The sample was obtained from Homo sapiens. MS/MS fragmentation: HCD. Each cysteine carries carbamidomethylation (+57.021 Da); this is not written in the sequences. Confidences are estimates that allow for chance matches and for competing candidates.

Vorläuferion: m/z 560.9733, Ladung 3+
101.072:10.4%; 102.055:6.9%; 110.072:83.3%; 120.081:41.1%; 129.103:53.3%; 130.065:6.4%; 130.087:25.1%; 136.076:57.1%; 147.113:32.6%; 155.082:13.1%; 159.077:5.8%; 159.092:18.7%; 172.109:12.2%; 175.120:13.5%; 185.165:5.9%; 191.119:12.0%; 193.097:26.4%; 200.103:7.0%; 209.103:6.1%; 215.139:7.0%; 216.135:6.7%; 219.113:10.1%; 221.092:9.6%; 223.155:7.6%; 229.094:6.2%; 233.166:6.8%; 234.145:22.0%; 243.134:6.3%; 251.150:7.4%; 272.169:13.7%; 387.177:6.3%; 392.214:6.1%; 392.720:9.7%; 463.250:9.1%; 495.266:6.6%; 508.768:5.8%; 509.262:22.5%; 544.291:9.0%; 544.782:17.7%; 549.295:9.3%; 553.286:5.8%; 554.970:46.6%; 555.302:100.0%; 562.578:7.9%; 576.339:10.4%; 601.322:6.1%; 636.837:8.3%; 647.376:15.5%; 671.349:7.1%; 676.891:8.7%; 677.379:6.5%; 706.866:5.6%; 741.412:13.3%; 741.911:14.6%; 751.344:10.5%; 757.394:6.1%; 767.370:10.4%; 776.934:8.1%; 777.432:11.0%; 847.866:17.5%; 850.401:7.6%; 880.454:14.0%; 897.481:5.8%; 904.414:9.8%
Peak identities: y(1) 147.113, y(2) 234.145, y(4) 392.214, y(5) 463.250, y(6) 576.339, y(7) 647.376, y(8)(2+) 392.720, y(13)(2+) 676.891, y(14)(2+) 741.412, y(15)(2+) 776.934, b(2) 200.103, b(8) 897.481, b(10)(2+) 553.286, y(1)-18 129.103, y(1)-17 130.087, y(2)-18 216.135, b(7)-17 767.370, b(8)-17 880.454, b(9)-18(2+) 508.768, b(9)-17(2+) 509.262, b(10)-18(2+) 544.291, b(10)-17(2+) 544.782, b(11)-17(2+) 601.322, b(12)-17(2+) 636.837, a(1) 101.072, a(2) 172.109, p-18(3+) 554.970, p-17(3+) 555.302, internal-AS 159.077, internal-HA 209.103, internal-EL-28 215.139, internal-IH-28 223.155, internal-EL 243.134, internal-IH 251.150, immonium E 102.055, immonium H 110.072, y(14)(2+) 13C 741.911, y(15)(2+) 13C 777.432
Proposed sequence: QAELGREIHALASASK
Reliability: 99%
Formula: C71H121N23O24 | Intensity explained: 66% | Backbone bonds with an ion: 10 of 15 | Species: Homo sapiens | Residues whose order the peaks leave open: L4-I8, S13-A14